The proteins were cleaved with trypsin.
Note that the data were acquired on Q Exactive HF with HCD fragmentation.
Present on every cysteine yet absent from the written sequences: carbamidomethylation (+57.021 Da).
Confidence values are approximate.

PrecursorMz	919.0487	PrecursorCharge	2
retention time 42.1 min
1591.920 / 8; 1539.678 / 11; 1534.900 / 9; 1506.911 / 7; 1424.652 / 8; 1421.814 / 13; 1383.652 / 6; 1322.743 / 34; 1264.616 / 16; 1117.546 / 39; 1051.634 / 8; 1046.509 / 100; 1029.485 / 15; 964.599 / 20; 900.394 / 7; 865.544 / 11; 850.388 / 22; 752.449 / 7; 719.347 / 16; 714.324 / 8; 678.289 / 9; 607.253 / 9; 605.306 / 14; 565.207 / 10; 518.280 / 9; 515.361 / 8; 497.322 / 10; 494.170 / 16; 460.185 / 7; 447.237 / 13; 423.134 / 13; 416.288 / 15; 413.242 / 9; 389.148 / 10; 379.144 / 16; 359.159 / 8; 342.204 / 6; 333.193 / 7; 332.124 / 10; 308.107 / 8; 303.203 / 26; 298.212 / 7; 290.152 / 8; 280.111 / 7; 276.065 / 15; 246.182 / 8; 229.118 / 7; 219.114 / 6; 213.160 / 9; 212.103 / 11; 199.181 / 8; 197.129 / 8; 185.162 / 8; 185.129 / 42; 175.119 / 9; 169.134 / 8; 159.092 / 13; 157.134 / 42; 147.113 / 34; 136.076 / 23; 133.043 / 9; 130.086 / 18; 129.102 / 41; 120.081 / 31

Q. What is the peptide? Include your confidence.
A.
* RLNIPSALVSVGDVIGVK (secure, 99%)

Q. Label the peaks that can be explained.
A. 129.102 y1-H2O, 130.086 y1-NH3, 147.113 y1, 246.182 y2, 303.203 y3, 359.159 SVGD internal, 416.288 y4, 497.322 b4, 515.361 y5, 752.449 b7, 964.599 b9, 1051.634 b10, 1322.743 b13, 1421.814 b14, 1506.911 a15, 1534.900 b15, 1591.920 b16

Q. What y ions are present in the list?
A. y1, y2, y3, y4 and y5.